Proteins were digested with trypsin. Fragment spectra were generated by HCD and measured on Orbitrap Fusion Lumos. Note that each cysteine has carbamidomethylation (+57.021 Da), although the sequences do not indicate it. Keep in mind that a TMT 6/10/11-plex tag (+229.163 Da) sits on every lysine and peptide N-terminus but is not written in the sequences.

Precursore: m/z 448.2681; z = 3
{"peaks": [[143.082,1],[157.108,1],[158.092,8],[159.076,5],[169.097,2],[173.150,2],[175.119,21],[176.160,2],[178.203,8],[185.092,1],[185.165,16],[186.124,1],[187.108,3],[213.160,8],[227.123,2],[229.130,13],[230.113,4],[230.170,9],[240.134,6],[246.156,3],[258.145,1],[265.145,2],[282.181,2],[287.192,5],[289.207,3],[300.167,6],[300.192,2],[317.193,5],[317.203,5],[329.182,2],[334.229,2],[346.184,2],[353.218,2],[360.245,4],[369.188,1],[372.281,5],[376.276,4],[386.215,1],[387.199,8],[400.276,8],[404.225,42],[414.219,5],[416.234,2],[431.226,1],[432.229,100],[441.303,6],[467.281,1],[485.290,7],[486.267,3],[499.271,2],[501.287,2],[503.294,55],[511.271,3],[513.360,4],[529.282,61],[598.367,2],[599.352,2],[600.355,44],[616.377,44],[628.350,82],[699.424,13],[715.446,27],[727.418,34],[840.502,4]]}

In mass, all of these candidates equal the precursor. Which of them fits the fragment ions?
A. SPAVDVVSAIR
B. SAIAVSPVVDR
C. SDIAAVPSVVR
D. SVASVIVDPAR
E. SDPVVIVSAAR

E fits best.

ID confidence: 0.99
Identified fragments:
b2 432.229
b4 628.350
b3 529.282
y5 503.294
y6 616.377
a4 600.355
y4 404.225
b5 727.418
y7 715.446
y1 175.119
int VI-CO 185.165
a5 699.424
y2-NH3 229.130
tag ion 230.170
y1-NH3 158.092
int VI 213.160
y4-NH3 387.199
y3-NH3 300.167
int VSA-H2O 240.134
b1 317.203
b2-H2O 414.219
y3 317.193
int SA 159.076
b6 840.502
int SAA 230.113
y2 246.156
int VS 187.108
y5-NH3 486.267
b3-H2O 511.271
a1 289.207
int VSAA 329.182
y6-H2O 598.367
int VS-H2O 169.097
y6-NH3 599.352
int IVS 300.192
int IVS-H2O 282.181
a3 501.287
int VSA 258.145
y4-H2O 386.215
int AA 143.082
y1-H2O 157.108